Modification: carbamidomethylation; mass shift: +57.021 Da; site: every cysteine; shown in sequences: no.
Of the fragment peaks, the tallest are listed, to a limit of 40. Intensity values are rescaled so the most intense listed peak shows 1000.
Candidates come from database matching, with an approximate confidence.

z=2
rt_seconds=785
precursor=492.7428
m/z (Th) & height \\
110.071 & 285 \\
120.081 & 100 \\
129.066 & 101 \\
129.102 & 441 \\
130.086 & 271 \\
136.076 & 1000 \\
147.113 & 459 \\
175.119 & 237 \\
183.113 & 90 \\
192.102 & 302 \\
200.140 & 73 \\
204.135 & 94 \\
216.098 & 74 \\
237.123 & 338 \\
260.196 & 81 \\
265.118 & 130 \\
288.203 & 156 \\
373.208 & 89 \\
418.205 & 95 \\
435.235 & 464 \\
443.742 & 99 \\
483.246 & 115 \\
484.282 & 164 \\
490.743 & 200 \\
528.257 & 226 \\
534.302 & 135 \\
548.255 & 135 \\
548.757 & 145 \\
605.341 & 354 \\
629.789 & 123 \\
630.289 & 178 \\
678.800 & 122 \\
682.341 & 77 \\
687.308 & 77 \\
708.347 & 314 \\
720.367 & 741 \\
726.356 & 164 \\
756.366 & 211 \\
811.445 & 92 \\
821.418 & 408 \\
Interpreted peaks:
y(1) +R 175.119
y(3) +PY 435.235
y(4) +V 534.302
y(5) +A 605.341
y(6) +D 720.367
y(7) +T 821.418
b(2) +YT 265.118
y(3)-NH3 418.205
a(2) 237.123
imm Y 136.076
Assignment: YTDAVPYR 0.99
Precursor error: -0.2 ppm
Matched intensity: 44%
Backbone bonds with an ion: 6 of 7
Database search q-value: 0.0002
Order not fixed by the main ion series: P6-Y7

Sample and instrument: This one is from Scophthalmus maximus. The sample: material: liver lipid droplets; time: 48 hours post-injection; treatment: PBS injection (control). The proteins underwent trypsin digestion. The mass spectrometer used was Q Exactive HF, with HCD as the fragmentation method.